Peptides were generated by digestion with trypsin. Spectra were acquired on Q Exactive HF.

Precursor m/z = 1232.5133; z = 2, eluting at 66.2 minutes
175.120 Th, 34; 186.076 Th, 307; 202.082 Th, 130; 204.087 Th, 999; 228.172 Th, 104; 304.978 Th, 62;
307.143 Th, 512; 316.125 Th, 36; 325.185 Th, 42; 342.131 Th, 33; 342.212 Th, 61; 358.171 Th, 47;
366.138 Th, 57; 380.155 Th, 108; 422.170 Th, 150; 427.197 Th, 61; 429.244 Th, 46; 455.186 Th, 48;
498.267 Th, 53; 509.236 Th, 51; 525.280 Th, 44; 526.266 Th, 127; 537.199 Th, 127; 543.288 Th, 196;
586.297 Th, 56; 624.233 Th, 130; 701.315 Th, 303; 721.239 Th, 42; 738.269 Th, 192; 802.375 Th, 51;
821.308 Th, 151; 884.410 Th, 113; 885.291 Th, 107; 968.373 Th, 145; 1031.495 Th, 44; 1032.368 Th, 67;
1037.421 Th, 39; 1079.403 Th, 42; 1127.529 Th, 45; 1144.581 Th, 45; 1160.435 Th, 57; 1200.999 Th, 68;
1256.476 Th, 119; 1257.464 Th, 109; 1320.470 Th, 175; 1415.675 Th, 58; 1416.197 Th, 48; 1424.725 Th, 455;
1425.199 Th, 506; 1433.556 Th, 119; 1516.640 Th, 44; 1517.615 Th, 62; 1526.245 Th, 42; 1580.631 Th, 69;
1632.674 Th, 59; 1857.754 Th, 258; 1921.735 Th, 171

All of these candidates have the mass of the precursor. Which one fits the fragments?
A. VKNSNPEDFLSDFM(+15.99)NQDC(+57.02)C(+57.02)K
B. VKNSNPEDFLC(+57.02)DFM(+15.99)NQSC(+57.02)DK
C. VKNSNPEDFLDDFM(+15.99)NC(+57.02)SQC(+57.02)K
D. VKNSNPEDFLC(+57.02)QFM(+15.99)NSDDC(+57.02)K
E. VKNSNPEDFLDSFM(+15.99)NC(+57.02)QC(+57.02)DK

Option D, VKNSNPEDFLC(+57.02)QFM(+15.99)NSDDC(+57.02)K. Number of matched b and y ions: 12 for A, 13 for B, 12 for C, 19 for D and 12 for E.

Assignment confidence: secure
Identified fragments: y2 +C(+57.02)K = 307.14, y3 +D = 422.17, y4 +D = 537.20, y5 +S = 624.23, y6 +N = 738.27, y7 +M(+15.99) = 885.29, y8 +F = 1032.37, y9 +Q = 1160.44, y10 +C(+57.02) = 1320.47, y11 +L = 1433.56, y12 +F = 1580.63, y15 +PED = 1921.74, b2 +VK = 228.17, b3 +N = 342.21, b4 +S = 429.24, b5 +N = 543.29, b8 +PED = 884.41, b9 +F = 1031.50, b10 +L = 1144.58, y6-NH3 = 721.24, y7-CH4SO = 821.31, y8-CH4SO = 968.37, b3-NH3 = 325.19, b5-H2O = 525.28, b5-NH3 = 526.27, b10-NH3 = 1127.53, internal NSN = 316.13, internal PED = 342.13